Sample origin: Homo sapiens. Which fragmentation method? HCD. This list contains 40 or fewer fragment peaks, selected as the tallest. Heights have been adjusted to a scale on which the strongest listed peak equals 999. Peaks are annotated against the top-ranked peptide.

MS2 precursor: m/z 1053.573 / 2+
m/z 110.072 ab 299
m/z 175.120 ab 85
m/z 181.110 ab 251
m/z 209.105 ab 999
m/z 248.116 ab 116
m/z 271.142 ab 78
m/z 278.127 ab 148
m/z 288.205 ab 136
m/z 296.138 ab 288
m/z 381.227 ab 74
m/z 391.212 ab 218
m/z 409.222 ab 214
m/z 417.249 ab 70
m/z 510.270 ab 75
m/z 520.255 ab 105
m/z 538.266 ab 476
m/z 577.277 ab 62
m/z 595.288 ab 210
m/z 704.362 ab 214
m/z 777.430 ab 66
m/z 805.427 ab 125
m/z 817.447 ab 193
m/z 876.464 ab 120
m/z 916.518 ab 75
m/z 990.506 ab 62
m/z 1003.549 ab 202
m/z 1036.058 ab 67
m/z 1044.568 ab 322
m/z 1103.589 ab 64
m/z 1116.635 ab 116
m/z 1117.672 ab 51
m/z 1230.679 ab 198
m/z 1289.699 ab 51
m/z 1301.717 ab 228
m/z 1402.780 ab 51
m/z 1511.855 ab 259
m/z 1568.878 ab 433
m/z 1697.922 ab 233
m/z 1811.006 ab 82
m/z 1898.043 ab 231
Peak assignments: H immonium 110.072, y1 175.120, a2 181.110, b2 209.105, b3-H2O 278.127, y2 288.205, b3 296.138, a4 381.227, b4-H2O 391.212, b4 409.222, y3 417.249, a5 510.270, b5-H2O 520.255, b5 538.266, b6-H2O 577.277, b6 595.288, y6 704.362, a8 777.430, b8 805.427, y7 817.447, b9 876.464, y8 916.518, b10 990.506, y9 1003.549, precursor-H2O 2+ 1044.568, b11 1103.589, y10 1116.635, y11 1230.679, b13 1289.699, y12 1301.717, b14 1402.780, y14 1511.855, y15 1568.878, y16 1697.922, y17 1811.006, y18 1898.043
ID: HASIEGPIANLSVLGTEELR
Assignment confidence: firm, 99%
Next best: none
Modified residues: none | Molecular formula: C91H152N26O31 | Share of listed intensity explained: 96% | Bonds covered: 15 of 19 | Source protein: Cilia- and flagella-associated protein 36 (CFAP36, Q96G28) | Position in protein: 251-270 | Species: Homo sapiens | Neutral mass: 2105.131 Da | Residues whose order the peaks leave open: H1-A2, P7-I8, G15-E17